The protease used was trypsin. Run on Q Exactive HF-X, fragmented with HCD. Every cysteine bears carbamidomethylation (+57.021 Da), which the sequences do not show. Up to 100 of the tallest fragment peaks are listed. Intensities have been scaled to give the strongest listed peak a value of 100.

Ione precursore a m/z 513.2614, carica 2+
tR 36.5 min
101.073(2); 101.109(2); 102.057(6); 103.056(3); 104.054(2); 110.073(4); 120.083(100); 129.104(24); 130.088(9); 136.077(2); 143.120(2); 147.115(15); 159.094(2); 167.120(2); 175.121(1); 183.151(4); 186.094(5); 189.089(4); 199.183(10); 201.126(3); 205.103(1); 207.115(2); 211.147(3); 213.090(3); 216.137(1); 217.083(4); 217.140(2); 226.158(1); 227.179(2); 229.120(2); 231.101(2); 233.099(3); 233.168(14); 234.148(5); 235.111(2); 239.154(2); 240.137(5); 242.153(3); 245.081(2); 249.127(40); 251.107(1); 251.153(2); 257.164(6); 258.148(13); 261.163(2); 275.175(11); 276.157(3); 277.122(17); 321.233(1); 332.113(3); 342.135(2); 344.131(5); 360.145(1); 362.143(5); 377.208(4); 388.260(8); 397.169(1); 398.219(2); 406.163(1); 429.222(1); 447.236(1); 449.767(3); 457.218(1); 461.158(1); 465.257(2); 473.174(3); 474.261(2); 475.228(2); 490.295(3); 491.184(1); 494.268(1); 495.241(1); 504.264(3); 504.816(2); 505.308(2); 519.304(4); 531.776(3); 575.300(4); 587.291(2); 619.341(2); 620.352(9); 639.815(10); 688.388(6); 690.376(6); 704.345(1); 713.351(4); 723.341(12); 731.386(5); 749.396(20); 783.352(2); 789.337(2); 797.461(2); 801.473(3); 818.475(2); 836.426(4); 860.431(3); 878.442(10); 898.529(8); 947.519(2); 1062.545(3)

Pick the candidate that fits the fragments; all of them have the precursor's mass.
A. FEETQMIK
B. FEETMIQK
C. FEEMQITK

Best fit: B
A count of matched b and y ions gives 7 for A, 9 for B and 6 for C.

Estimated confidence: high
Identified fragments:
m/z 101.07: imm. Q
m/z 101.11: imm. K
m/z 102.06: imm. E
m/z 104.05: imm. M
m/z 120.08: imm. F
m/z 129.10: y1-H2O
m/z 130.09: y1-NH3
m/z 147.12: y1
m/z 205.10: internal TM-CO
m/z 213.09: internal ET-H2O
m/z 231.10: internal ET
m/z 233.10: internal TM
m/z 242.15: internal IQ
m/z 249.13: a2
m/z 257.16: y2-H2O
m/z 258.15: y2-NH3
m/z 275.18: y2
m/z 277.12: b2
m/z 342.14: internal EET-H2O
m/z 344.13: internal ETM-H2O
m/z 360.15: internal EET
m/z 362.14: internal ETM
m/z 388.26: y3
m/z 406.16: b3
m/z 475.23: internal ETMI
m/z 491.18: internal EETM
m/z 519.30: y4
m/z 620.35: y5
m/z 731.39: y6-H2O
m/z 749.40: y6
m/z 860.43: y7-H2O
m/z 878.44: y7
Likely co-fragmented peptide: KPIIAGNWK (2+, m/z 513.81): b2 226.16, y4 504.26, y5 575.30, y6 688.39, y7 801.47, y8 898.53